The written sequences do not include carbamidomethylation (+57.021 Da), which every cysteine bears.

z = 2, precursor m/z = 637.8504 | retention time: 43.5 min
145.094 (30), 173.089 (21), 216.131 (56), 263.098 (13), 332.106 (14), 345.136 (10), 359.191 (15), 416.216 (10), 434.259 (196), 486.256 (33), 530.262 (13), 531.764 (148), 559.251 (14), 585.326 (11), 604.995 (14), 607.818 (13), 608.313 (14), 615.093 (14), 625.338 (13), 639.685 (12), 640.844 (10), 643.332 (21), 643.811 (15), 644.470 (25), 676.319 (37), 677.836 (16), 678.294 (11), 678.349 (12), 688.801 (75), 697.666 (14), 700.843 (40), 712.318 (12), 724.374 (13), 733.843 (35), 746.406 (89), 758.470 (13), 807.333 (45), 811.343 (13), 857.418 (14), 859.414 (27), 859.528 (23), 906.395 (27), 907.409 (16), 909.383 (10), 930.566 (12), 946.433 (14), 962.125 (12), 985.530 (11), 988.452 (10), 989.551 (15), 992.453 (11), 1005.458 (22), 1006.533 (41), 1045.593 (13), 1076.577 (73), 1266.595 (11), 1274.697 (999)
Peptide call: KGETNIKDIEK (high)
Precursor error: -1.2 ppm
Explained intensity: 43%
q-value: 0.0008
Protein: Uncharacterized protein (CPM_1350, A0A1N5VEA4)
Location: 2-12
Precursor neutral mass: 1273.686 Da
Residues the ladder does not order: K1-T4, K7-K11
Peak assignments: b4 at 416.22 | y4-H2O at 486.26 | b5 at 530.26 | b6-H2O at 625.34 | b6 at 643.33 | prec at 1274.70

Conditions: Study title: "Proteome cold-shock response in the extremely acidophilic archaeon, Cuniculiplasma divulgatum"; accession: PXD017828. Sample origin: Cuniculiplasma divulgatum. Cells bead-beaten in ammonium bicarbonate with protease inhibitors; RapiGest denaturation, DTT/iodoacetamide, overnight trypsin digestion; glycophosphorylase B standard spiked; nanoACQUITY UPLC with SYNAPT G2-Si label-free quantification. Sample conditions: strain: S5 (JCM 30642T); material: cells; medium: modified DSMZ medium 88. Protease: trypsin.